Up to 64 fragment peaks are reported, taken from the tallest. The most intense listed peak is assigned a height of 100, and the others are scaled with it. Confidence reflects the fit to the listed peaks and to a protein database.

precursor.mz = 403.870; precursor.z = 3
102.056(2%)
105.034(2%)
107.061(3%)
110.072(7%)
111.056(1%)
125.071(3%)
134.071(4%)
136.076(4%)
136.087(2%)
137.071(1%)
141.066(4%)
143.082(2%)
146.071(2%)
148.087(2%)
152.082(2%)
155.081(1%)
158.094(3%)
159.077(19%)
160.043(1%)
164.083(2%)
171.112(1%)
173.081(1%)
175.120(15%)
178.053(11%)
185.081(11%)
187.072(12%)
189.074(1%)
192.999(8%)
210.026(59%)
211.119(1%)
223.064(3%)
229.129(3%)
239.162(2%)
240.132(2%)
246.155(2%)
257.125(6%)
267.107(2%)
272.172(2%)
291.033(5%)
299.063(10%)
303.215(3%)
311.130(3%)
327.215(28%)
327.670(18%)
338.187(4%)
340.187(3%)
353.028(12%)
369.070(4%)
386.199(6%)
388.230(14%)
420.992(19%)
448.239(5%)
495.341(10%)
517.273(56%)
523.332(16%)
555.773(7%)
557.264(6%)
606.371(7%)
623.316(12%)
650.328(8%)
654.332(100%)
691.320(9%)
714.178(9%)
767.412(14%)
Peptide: DAAGGALHEAAAR
Probability: 99%
PTMs: none
Elemental formula: C49H80N18O18
Calculated monoisotopic mass: 1208.5898 Da
From protein: Uncharacterized protein (CHLRE_06g255050v5, A0A2K3DMB0)
Position in protein: 86-98
Observed mass: 1208.588 Da
Residues the ladder does not order: D1-A2, A3-G4, G5-A6
Ion assignments:
175.120	y(1)
246.155	y(2)
388.230	y(4)
517.273	y(5)
654.332	y(6)
327.670	y(6)^2
767.412	y(7)
448.239	y(9)^2
187.072	b(2)
158.094	y(1)-17
229.129	y(2)-17
159.077	a(2)
143.082	int. AA
257.125	int. AAGG
267.107	int. HE
102.056	immonium E
110.072	immonium H

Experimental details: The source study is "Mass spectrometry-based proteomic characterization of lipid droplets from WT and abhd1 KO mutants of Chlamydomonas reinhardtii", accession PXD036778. Organism of origin: Chlamydomonas reinhardtii. Sample details: material: isolated lipid droplets; treatment: nitrogen starvation; genotype: abhd1-2 knockout. Proteolytic enzyme: trypsin. Instrument for these spectra: Q Exactive HF.